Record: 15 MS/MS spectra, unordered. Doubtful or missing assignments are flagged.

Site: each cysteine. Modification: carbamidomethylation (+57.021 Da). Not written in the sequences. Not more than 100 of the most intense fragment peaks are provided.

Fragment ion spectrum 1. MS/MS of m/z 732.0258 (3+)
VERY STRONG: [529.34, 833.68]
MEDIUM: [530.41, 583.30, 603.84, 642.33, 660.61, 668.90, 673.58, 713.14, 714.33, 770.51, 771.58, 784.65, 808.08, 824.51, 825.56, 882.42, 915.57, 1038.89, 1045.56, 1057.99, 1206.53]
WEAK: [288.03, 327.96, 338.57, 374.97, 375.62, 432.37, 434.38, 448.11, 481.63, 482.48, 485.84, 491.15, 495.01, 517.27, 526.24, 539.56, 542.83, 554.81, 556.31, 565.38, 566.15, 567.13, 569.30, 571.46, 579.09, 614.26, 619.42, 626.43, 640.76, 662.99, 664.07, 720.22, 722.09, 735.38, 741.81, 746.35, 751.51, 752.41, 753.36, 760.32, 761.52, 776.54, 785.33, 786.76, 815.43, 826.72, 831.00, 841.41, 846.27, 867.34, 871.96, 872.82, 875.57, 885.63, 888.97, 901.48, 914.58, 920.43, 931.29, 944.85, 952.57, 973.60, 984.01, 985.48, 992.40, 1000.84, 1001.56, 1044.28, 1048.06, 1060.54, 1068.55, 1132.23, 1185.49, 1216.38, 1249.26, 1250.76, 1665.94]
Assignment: AAAS[+79.9663]AGATAPAASAGFAQLPGSLR
Estimated probability: 0.95
Formula: C91H149N28O33P | Order not fixed by the main ion series: A1-A5, G6-A7, T8-A9, P10-A11, A12-A14, G21-R24
Labelled peaks: 833.68 b19++ | 529.34 y5+ | 770.51 y7+ | 824.51 b19-H2O++ or y8-NH3+ | 642.33 y6+ | 603.84 b15++ | 808.08 y17++ | 784.65 b19-H3PO4++ | 713.14 b17++ or y15-H2O++ | 771.58 y7+ 13C | 1045.56 y10+ | 1206.53 b15+ | 583.30 b8-H3PO4+ | 530.41 y5+ 13C | 722.09 y15++ | 871.96 y19++ | 920.43 b11+ | 841.41 y8+ | 432.37 y4+ | 554.81 b15-H3PO4++

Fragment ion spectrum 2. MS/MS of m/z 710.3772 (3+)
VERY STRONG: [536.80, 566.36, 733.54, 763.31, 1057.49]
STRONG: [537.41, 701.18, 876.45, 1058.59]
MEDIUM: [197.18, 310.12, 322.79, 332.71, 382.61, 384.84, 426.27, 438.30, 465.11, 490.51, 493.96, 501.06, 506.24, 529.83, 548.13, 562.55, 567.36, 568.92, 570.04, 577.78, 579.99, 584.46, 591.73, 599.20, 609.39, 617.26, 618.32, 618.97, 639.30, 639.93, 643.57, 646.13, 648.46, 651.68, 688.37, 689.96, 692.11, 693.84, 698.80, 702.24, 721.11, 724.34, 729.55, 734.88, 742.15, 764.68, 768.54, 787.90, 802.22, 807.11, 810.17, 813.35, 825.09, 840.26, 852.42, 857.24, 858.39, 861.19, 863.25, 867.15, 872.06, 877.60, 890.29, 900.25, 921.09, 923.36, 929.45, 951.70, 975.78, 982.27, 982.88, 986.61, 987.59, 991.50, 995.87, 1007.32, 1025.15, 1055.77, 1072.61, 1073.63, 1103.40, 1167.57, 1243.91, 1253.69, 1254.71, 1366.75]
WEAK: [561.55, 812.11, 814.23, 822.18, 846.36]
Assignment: FPTTLQVAAGAPVIVPQS[+79.9663]PR
Estimated probability: 0.99
Formula: C94H154N25O29P | Order not fixed by the main ion series: P2-Q6, V7-G10, P16-R20
Labelled peaks: 733.54 b15++ | 1057.49 b11+ | 536.80 y9++ | 566.36 y5-H3PO4+ | 763.31 y6+ | 1058.59 b11+ 13C | 876.45 y7+ | 493.96 b10++ | 577.78 b12++ | 986.61 b10+ | 1072.61 y9+ | 1253.69 b13+ | 332.71 y5++ | 929.45 b9+ or b18++ | 568.92 b12-H2O++ | 987.59 b10+ 13C | 1073.63 y9+ 13C | 688.37 b6+ | 1366.75 b14+ | 991.50 y19++ | 1254.71 b13+ 13C

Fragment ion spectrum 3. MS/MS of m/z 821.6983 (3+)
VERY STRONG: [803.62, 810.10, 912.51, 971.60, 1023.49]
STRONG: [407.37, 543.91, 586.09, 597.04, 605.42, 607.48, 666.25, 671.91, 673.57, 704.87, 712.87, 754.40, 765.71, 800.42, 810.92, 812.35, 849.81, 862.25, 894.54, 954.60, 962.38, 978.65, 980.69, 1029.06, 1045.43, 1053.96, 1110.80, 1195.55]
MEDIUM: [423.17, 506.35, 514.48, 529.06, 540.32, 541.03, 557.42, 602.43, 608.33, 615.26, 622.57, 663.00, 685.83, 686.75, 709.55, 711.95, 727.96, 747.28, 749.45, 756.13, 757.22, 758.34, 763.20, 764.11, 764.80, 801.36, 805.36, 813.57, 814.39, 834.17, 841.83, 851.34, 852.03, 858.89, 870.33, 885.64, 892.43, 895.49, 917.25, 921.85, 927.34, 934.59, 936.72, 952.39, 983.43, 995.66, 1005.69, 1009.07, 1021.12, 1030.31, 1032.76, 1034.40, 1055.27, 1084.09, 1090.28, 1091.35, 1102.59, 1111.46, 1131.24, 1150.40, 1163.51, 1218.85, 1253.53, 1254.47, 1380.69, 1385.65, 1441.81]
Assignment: APRES[+79.9663]YGAAGNGGGDEEGTTVFIK
Estimated probability: 0.90
Close rivals: APRESY[+79.9663]GAAGNGGGDEEGTTVFIK [0.10]
Same sequence; the site is what is uncertain.
Formula: C101H156N29O41P | Order not fixed by the main ion series: A1-E4, S5-G7, G10-G13, G14-D15, G18-T19, I23-K24
Labelled peaks for the leading candidate: 1023.49 y9+ | 912.51 b8+ | 812.35 y17++ | 894.54 y8+ | 407.37 y3+ | 671.91 b15-H3PO4++ | 1029.06 b21++ | 1053.96 b22-H3PO4++ | 607.48 y5+ | 1195.55 y11+ | 586.09 b13-H3PO4++ | 849.81 b17++ | 983.43 b9+ | 1005.69 y20++ | 529.06 b11-H3PO4++ | 895.49 y8+ 13C | 557.42 b12-H3PO4++ | 506.35 y4+ | 1102.59 b22++

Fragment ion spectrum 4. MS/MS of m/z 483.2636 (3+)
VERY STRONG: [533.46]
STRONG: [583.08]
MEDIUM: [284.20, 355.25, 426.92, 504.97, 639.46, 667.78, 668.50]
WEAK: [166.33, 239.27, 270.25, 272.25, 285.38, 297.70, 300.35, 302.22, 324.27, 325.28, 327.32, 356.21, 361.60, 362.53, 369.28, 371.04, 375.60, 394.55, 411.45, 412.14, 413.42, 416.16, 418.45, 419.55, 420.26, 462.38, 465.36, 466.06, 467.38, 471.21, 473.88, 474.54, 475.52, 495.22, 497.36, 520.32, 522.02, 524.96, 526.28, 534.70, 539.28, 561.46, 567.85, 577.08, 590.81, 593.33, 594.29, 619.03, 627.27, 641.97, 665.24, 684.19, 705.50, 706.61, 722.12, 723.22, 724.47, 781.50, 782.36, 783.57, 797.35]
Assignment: LGLVGVAPAATS[+79.9663]RR
Estimated probability: 0.60
Close rivals: LGLVGVAPAAT[+79.9663]SRR [0.35]
Same sequence; the site is what is uncertain.
Labelled peaks for the leading candidate: 533.46 y10++ | 583.08 y11++ | 639.46 y12++ | 667.78 y13++ | 504.97 y9++ | 355.25 a4+ | 284.20 b3+ | 539.28 b6+ | 619.03 y13-H3PO4++

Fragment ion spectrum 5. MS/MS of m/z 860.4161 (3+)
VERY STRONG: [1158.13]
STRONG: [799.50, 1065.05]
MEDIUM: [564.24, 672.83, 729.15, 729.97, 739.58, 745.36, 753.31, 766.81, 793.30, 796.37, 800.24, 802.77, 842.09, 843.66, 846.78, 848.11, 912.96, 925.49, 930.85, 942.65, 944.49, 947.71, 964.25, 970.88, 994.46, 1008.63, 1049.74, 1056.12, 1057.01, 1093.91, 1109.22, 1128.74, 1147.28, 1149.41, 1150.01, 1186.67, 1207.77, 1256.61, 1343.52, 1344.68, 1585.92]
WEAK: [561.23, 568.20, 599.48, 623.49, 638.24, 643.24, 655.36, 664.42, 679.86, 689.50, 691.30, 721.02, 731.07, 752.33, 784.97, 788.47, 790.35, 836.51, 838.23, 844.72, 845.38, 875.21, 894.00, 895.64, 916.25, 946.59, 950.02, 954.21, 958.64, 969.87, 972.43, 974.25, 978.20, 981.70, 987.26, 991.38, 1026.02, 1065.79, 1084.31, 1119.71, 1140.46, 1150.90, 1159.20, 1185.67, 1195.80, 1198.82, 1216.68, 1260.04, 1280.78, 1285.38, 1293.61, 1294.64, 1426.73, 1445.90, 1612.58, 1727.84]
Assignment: QPPAAT[+79.9663]LSQALGQLESSQQLGEVF
Estimated probability: 0.70
Close rivals: QPPAATLS[+79.9663]QALGQLESSQQLGEVF [0.15]
Same sequence; the site is what is uncertain.
Labelled peaks for the leading candidate: 1158.13 b22++ | 1065.05 b20++ | 729.15 b14++ | 1207.77 b23++ | 793.30 b15++ | 1343.52 b13+ | 1008.63 b19++ | 1149.41 b22-H2O++ or b22-NH3++ | 1056.12 b20-H2O++ | 944.49 b18++ | 1344.68 b13+ 13C | 564.24 y5+ | 994.46 y9+ | 974.25 b9+

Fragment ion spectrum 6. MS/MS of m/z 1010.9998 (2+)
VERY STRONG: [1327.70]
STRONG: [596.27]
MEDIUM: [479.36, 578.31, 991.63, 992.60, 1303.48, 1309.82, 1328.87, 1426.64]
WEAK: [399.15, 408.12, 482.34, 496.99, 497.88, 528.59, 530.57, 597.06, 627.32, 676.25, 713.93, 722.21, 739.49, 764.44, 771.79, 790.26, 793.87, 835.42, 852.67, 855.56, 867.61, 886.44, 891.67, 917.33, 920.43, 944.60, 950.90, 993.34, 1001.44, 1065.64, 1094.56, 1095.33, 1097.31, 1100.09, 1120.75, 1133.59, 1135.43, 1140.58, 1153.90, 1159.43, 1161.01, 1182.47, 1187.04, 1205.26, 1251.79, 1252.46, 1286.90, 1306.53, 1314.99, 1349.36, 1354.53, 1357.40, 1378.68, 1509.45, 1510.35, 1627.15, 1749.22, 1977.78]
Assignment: S[+79.9663]IGGSLVPASAGDGEILELR
Estimated probability: 0.90
Close rivals: SIGGS[+79.9663]LVPASAGDGEILELR [0.05]
Same sequence; the site is what is uncertain.
Formula: C83H142N23O33P | Order not fixed by the main ion series: S1-L6, P8-A9, S10-E15, I16-R20
Labelled peaks for the leading candidate: 1327.70 y13+ | 596.27 b7-H3PO4+ | 1309.82 y13-H2O+ | 578.31 b6-NH3+ | 1426.64 y14+ | 1328.87 y13+ 13C | 496.99 b6-H3PO4+ | 1159.43 y11+ | 676.25 b7-H2O+ | 1378.68 b15+ | 1094.56 b13-H3PO4+ | 764.44 b9-H3PO4+ | 399.15 y3-H2O+ | 713.93 y14++ | 497.88 b6-H3PO4+ 13C

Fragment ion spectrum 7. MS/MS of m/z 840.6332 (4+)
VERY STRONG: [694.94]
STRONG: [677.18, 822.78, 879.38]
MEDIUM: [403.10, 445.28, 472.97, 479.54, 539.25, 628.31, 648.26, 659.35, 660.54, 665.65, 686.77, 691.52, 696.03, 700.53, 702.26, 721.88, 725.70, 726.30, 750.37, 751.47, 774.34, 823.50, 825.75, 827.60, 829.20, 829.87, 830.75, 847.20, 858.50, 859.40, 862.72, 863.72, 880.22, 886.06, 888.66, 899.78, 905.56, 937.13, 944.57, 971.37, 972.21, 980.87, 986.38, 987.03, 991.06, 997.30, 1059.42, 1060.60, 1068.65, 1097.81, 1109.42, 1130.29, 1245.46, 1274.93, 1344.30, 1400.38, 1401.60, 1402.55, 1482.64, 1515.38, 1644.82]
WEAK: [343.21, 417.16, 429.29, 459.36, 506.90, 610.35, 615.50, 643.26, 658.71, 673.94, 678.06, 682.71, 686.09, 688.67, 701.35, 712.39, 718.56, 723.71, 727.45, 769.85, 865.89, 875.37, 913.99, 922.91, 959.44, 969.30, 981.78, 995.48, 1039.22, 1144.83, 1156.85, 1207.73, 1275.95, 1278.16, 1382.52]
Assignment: AVAESAVDVESY[+79.9663]VDELDVPM[+15.9949]AESTPLAAAGEK
Estimated probability: 0.70
Close rivals: AVAESAVDVES[+79.9663]YVDELDVPM[+15.9949]AESTPLAAAGEK [0.15]
Same sequence; the site is what is uncertain.
Labelled peaks for the leading candidate: 694.94 y14++ | 822.78 b15++ | 879.38 b16++ | 937.13 b17++ | 986.38 b18++ | 980.87 y19++ | 944.57 y10+ | 628.31 b7+ | 1515.38 b14+ | 971.37 b10+ | 659.35 y7+ | 972.21 b10+ 13C | 858.50 y17++ | 610.35 b7-H2O+ | 922.91 y18++

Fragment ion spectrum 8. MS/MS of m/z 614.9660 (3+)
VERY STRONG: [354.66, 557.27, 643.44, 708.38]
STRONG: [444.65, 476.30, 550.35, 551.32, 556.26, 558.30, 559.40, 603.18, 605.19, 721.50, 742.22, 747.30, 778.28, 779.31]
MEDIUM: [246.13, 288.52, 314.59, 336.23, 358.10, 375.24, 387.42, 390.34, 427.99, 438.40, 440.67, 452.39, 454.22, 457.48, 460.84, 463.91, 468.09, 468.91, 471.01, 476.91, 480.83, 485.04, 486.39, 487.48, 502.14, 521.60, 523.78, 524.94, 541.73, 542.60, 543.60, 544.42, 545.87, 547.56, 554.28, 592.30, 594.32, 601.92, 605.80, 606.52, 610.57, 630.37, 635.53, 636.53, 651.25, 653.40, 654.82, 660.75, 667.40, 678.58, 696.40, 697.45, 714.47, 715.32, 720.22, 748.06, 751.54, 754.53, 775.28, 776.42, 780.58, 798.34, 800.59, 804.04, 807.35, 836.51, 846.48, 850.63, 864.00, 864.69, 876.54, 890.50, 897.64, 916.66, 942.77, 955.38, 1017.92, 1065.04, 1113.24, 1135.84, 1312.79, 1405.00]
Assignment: GSSGIRPSPPQAPS[+79.9663]PTAR
Estimated probability: 0.98
Formula: C74H124N25O28P | Order not fixed by the main ion series: G1-G4, P7-S8, P9-Q11, P13-T16, A17-R18
Labelled peaks: 708.38 y6+ | 643.44 y12++ | 354.66 y6++ | 779.31 y7+ | 742.22 b8+ | 721.50 y13++ | 778.28 y14++ | 1135.84 b12+ | 594.32 y5-NH3+ or y12-H3PO4++ | 545.87 y11-H3PO4++ | 390.34 y7++ | 246.13 y2+

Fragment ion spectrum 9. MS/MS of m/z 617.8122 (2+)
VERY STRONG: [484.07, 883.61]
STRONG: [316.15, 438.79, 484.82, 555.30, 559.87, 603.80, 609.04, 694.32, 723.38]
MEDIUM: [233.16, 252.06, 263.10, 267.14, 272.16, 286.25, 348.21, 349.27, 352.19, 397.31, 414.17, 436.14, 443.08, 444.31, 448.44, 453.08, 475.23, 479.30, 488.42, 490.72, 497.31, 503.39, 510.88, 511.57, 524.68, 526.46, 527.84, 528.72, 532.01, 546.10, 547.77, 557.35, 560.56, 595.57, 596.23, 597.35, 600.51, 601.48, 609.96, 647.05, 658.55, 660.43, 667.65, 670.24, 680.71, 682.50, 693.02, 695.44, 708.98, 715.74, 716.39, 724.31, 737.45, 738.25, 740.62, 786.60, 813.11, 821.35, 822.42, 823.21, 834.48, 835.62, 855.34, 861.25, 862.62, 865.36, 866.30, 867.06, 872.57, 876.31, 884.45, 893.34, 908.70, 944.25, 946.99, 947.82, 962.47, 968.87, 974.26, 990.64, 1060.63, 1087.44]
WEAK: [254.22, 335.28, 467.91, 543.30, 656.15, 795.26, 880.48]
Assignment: GLT[+79.9663]PAGGIEALR
Estimated probability: 0.99
Formula: C50H88N15O19P | Order not fixed by the main ion series: G1-T3, A5-G6, E9-L11
Labelled peaks: 484.07 y10-H3PO4++ | 883.61 y9+ | 609.04 parent-H2O++ | 884.45 y9+ 13C | 352.19 b3+ | 488.42 y4+ | 601.48 y5+ | 658.55 y6+ | 962.47 b11-H3PO4+ | 479.30 b6-H3PO4+ | 786.60 y8+ | 1060.63 b11+ | 254.22 b3-H3PO4+

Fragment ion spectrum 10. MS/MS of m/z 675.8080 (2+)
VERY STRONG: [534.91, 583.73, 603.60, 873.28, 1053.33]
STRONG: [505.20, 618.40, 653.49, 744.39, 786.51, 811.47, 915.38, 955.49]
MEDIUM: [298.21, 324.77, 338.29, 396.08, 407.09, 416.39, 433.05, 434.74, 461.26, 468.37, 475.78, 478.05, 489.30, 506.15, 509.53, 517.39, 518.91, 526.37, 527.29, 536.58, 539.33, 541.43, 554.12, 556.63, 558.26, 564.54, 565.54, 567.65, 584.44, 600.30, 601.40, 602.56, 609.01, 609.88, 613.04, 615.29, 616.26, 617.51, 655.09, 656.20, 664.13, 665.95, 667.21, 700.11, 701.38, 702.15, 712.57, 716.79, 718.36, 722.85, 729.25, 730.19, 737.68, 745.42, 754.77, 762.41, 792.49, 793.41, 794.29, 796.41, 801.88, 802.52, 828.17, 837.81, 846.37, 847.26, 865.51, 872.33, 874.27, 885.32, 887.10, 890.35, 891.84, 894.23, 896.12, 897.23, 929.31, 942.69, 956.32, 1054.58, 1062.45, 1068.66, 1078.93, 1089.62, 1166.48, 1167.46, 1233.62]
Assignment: AILYQEQS[+79.9663]YR
Estimated probability: 0.99
Formula: C57H88N15O21P | Order not fixed by the main ion series: A1-I2, Y9-R10
Labelled peaks: 1053.33 y7+ | 534.91 y8-H3PO4++ | 583.73 y8++ | 505.20 y3+ | 955.49 y7-H3PO4+ | 915.38 b8-H3PO4+ | 846.37 b7+ | 718.36 b6+ | 762.41 y5+ | 338.29 y2+ | 1166.48 y8+ | 890.35 y6+ | 407.09 y3-H3PO4+ | 872.33 y6-H2O+ | 847.26 b7+ 13C | 1068.66 y8-H3PO4+ | 461.26 b4+ | 298.21 b3+ | 792.49 y6-H3PO4+ | 506.15 y3+ 13C | 1167.46 y8+ 13C | 956.32 y7-H3PO4+ 13C | 701.38 b6-NH3+

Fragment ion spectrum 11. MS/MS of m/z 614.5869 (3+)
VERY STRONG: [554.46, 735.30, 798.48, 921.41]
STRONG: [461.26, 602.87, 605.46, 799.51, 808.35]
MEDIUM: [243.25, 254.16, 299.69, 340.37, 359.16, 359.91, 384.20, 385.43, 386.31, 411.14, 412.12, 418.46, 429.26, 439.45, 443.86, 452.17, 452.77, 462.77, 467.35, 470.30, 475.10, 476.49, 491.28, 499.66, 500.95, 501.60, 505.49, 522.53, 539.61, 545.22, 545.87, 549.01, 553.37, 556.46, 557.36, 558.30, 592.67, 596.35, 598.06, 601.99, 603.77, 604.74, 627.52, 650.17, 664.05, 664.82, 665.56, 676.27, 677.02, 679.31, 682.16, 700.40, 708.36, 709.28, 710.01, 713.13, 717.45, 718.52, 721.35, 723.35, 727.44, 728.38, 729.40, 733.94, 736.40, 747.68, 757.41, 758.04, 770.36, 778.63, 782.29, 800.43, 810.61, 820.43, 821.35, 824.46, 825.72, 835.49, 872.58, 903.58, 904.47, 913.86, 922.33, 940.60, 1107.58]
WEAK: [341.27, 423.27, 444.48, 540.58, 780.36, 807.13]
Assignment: RPSNS[+79.9663]GELWDEDNSR
Estimated probability: 0.65
Close rivals: RPS[+79.9663]NSGELWDEDNSR [0.35]
Same sequence; the site is what is uncertain.
Labelled peaks for the leading candidate: 554.46 b9++ | 921.41 y7+ or b8+ | 735.30 y6+ | 461.26 y7++ or b8++ | 808.35 b7+ | 676.27 b11++ | 491.28 y4+ | 505.49 b9-H3PO4++ | 733.94 b12++ | 452.17 b8-H2O++ or y7-H2O++ | 254.16 b2+ | 545.22 b9-H2O++ | 736.40 y6+ 13C | 627.52 b11-H3PO4++ | 1107.58 b9+ | 679.31 b6+

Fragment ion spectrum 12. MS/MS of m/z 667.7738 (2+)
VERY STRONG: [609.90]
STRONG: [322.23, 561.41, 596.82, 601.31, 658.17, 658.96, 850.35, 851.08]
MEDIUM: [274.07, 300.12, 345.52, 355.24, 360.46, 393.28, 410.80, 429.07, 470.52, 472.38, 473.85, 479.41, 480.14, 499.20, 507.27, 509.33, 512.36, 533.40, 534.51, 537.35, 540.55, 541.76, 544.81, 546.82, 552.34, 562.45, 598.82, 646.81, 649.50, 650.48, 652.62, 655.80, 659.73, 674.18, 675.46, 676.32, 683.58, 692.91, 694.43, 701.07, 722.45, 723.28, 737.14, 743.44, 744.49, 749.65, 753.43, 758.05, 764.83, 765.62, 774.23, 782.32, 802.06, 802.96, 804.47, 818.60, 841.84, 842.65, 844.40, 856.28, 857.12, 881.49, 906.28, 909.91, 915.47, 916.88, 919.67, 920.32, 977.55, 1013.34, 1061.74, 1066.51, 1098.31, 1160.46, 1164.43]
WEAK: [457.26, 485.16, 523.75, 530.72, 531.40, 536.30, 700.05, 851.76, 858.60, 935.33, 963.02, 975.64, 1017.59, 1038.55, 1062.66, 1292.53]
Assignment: S[+79.9663]TFDENPAAFR
Estimated probability: 0.65
Close rivals: ST[+79.9663]FDENPAAFR [0.30]
Same sequence; the site is what is uncertain.
Labelled peaks for the leading candidate: 561.41 y5+ | 322.23 y2+ | 919.67 y8+ | 774.23 b6+ | 844.40 b8-H3PO4+ | 915.47 b9-H3PO4+ | 393.28 y3+ | 1013.34 b9+ | 675.46 y6+ | 804.47 y7+ | 1160.46 b10+ | 1066.51 y9+ | 531.40 b4+

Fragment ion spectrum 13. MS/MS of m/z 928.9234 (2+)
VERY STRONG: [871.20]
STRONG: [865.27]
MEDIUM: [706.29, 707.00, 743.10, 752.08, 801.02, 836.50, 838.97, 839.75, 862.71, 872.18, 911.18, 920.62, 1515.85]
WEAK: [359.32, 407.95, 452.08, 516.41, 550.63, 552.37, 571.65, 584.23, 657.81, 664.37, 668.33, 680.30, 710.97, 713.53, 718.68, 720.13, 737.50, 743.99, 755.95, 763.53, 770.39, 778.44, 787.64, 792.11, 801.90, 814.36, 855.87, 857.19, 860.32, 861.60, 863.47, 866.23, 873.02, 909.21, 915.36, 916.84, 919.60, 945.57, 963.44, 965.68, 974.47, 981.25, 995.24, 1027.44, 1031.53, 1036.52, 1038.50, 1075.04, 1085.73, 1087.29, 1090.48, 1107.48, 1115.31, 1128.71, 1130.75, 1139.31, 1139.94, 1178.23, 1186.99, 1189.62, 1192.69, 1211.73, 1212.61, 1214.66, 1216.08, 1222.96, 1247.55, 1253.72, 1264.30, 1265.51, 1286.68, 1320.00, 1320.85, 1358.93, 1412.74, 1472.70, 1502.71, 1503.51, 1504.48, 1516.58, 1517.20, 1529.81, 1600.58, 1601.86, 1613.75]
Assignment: S[+79.9663]PRTAAKATPQPTGAS[+79.9663]R
Estimated probability: 0.45
Close rivals: S[+79.9663]PRTAAKATPQPT[+79.9663]GASR [0.15]; SPRTAAKAT[+79.9663]PQPTGAS[+79.9663]R [0.15]; SPRT[+79.9663]AAKATPQPTGAS[+79.9663]R [0.10]
Same sequence; the site is what is uncertain.
Labelled peaks for the leading candidate: 1515.85 b15+ | 664.37 b6+ | 963.44 b10-H3PO4+ | 1189.62 b11+ | 452.08 y4-H2O+ | 1247.55 y12-NH3+

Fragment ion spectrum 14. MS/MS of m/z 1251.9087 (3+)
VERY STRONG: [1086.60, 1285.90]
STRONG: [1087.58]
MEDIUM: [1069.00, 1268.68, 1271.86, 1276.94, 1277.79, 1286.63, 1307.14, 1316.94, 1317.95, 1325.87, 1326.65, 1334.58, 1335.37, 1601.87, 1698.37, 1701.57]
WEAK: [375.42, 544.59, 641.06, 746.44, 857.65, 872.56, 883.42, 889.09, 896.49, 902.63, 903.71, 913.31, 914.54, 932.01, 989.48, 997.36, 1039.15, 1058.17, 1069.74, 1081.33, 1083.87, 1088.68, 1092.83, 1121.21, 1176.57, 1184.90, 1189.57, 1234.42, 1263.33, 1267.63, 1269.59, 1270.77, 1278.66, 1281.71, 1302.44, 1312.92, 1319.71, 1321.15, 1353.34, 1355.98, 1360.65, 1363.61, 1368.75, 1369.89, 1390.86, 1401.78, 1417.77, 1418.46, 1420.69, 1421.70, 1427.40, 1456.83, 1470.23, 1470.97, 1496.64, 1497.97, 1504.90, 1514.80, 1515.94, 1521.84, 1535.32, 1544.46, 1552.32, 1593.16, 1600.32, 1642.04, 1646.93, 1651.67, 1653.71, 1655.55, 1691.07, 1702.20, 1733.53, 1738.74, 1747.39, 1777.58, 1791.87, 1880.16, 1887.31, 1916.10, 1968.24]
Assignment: S[+79.9663]GETVNFVNNAGFPHNIVFDEDAIPSGVNADAISR
Estimated probability: 0.60
Close rivals: SGET[+79.9663]VNFVNNAGFPHNIVFDEDAIPSGVNADAISR [0.35]
Same sequence; the site is what is uncertain.
Labelled peaks for the leading candidate: 1086.60 y11+ | 1285.90 b24-H3PO4++ | 1087.58 y11+ 13C | 1325.87 b24-H2O++ | 1334.58 b24++ or b25-H3PO4++ | 1307.14 y25++ | 1420.69 y27++ | 1368.75 y14-NH3+ | 889.09 y17++ | 746.44 y7+ | 914.54 b8+ | 1319.71 b13-H3PO4+ | 1470.23 y28++ | 902.63 y9+ | 1504.90 b28++ | 883.42 b16++ | 375.42 y3+ | 1363.61 y26++ | 903.71 y9+ 13C | 1369.89 y14-NH3+ 13C

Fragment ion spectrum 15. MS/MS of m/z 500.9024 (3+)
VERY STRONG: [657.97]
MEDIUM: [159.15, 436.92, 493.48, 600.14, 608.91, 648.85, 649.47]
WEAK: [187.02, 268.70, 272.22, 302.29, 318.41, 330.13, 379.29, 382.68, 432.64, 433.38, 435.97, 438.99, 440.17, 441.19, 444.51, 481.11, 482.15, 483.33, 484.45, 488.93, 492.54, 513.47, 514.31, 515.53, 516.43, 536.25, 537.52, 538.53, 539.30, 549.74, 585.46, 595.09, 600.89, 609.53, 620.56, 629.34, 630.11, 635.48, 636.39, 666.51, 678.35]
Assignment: SVDTLLDKDSAT[+79.9663]R
Estimated probability: 0.55
Close rivals: SVDTLLDKDS[+79.9663]ATR [0.40]
Same sequence; the site is what is uncertain.
Labelled peaks for the leading candidate: 657.97 y11++ | 493.48 y8++ | 648.85 y11-H2O++ | 608.91 y11-H3PO4++ | 159.15 a2+ | 187.02 b2+ | 549.74 y9++ | 514.31 y4+

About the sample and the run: Phosphopeptide-enriched digests of Chlamydomonas cells analysed by LC-MS/MS on an LTQ Orbitrap. Proteins were proteolysed with trypsin. Instrument | LTQ Orbitrap. MS2 resolution: low (0.5 m/z tolerance).